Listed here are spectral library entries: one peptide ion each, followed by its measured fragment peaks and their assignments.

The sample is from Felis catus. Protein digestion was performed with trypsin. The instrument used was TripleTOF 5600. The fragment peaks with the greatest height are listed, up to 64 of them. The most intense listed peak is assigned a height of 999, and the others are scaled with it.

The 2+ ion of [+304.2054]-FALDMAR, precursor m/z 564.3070
```text
112.088;38 [Imm-R-NH3]
136.076;66
139.086;41
141.094;47
143.105;93
145.100;54
145.111;44
147.111;43
149.117;42
158.093;100 [y1-NH3]
159.092;52
163.112;34
175.119;380 [y1]
201.184;174
203.184;81
205.191;71
219.114;40
219.195;70
221.194;40
223.202;41
229.130;80 [y2-NH3]
246.156;36 [y2]
300.155;50 [internal ALD]
305.210;79 [intact tag]
360.165;50 [y3-NH3]
361.197;106
376.245;63
377.198;409 [y3]
393.225;86
418.300;67
424.285;48 [a1]
447.225;35
451.266;38
452.276;210 [b1]
472.285;40
492.225;53 [y4]
522.265;157
523.316;125 [b2]
605.308;61 [y5]
606.318;138
637.291;79
675.397;41
676.341;183 [y6]
735.352;58
751.422;261 [b4]
806.360;38
806.377;39
806.390;36
822.455;43
823.405;993
824.436;86
909.387;45
909.422;42
909.442;50
979.433;34
979.482;76
979.513;74
981.499;160
982.534;37
983.501;38
983.533;65
985.495;76
985.529;86
1127.603;999
```
Estimated probability: 0.90